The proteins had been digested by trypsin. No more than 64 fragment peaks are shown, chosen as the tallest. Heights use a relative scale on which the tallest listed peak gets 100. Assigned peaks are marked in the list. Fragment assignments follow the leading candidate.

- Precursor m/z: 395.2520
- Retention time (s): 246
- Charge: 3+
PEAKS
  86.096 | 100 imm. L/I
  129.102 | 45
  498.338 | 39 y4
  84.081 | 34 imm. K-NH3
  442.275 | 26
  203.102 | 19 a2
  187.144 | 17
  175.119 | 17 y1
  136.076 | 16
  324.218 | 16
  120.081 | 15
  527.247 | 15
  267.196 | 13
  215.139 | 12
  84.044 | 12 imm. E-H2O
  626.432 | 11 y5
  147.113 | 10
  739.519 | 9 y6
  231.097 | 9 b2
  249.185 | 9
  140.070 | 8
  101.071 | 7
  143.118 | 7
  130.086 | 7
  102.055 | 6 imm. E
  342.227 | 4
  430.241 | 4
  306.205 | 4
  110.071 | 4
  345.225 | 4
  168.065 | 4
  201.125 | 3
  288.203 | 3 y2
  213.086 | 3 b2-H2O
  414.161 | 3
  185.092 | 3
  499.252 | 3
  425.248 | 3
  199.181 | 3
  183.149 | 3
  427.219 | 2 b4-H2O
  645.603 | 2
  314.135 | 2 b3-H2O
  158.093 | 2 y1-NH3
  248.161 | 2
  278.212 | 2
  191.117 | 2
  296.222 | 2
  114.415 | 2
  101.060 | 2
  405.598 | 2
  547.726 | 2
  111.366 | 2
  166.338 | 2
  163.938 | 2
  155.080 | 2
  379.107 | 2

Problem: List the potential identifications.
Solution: TETLIKPILR
Certainty: 99%
Alternative assignments: none in contention

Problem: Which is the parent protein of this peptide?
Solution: site-specific DNA-methyltransferase (adenine-specific) (HGK51_07335, A0ABD7CEN4, Helicobacter pylori), residues 1056 to 1065 (other genes whose proteins hold it: 3).

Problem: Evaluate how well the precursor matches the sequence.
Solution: Error in ppm: +0.5 (calculated m/z 395.2518).

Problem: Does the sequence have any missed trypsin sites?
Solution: Zero missed sites.

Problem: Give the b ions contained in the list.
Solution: b2.